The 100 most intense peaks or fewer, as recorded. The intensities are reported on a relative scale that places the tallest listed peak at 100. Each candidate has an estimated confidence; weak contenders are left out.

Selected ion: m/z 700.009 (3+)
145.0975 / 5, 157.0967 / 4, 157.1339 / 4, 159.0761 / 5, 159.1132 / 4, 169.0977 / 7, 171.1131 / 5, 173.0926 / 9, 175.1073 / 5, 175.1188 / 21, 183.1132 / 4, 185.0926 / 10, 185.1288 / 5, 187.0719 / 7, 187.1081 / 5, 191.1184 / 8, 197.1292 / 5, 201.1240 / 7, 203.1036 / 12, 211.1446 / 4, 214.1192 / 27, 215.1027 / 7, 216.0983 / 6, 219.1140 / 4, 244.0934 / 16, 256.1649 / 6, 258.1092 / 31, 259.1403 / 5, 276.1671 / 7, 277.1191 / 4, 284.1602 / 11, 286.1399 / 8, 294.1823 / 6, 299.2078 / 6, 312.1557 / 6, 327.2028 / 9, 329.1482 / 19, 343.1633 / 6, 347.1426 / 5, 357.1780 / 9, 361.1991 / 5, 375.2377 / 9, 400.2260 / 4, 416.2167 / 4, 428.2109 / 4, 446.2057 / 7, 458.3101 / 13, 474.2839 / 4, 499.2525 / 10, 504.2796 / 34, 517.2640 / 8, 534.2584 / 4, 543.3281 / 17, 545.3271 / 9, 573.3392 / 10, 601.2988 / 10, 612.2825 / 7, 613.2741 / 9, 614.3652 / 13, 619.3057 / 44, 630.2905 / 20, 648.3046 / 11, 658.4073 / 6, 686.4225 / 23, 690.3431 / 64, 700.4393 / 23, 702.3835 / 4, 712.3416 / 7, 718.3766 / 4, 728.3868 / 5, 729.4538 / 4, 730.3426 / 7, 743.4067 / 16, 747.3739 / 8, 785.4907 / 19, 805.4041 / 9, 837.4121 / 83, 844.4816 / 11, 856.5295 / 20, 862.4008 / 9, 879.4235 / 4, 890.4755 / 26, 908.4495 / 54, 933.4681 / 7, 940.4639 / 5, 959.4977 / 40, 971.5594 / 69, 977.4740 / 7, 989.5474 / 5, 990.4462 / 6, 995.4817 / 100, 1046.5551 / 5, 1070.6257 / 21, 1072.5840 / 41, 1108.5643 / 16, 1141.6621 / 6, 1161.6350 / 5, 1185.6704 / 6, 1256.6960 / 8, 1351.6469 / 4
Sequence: TTVNTMVDQLSAFADEVTR
How sure: 95%
Not ruled out: none in contention
Mods: none
Share of listed intensity explained: 51%
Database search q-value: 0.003
Source protein: histidine kinase (barA1, A0ABY3YRU7)
Species: Streptomyces rimosus
Neutral mass: 2097.005 Da
Residues whose order the peaks leave open: V3-N4
Fragment matches:
995.4817	y9
837.4121	y7
690.3431	y6
908.4495	y8
619.3057	y5
504.2796	y4
214.1192	VN internal
175.1188	y1
630.2905	b6-H2O
244.0934	DQ internal
1108.5643	y10
203.1036	b2
648.3046	b6
284.1602	b3-H2O
185.0926	b2-H2O
499.2525	b5-H2O
601.2988	y5-H2O
357.1780	DQL internal
375.2377	y3
862.4008	b8
191.1184	AF-CO internal
517.2640	b5
747.3739	b7
201.1240	TV internal
215.1027	VD internal
276.1671	y2
446.2057	VNTM internal
730.3426	b7-NH3
977.4740	y9-H2O
187.0719	AD internal
343.1633	VDQ internal
216.0983	NT internal
159.0761	SA internal
175.1073	a2
259.1403	y2-NH3
187.1081	VD-CO internal
183.1132	TV-H2O internal
1351.6469	y12
219.1140	AF internal
416.2167	b4

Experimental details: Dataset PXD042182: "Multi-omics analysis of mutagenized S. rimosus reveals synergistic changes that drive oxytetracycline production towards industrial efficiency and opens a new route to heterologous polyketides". Sample source (organism): Streptomyces rimosus subsp. rimosus. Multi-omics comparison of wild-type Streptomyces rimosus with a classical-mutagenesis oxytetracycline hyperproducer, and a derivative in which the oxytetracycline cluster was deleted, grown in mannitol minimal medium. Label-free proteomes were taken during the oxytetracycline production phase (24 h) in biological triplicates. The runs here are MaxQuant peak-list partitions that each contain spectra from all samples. Sample conditions: material: cells. Proteolysis: trypsin. Which instrument? Q Exactive HF. Processing: isotope clusters collapsed and converted to charge 1; other peaks left as measured.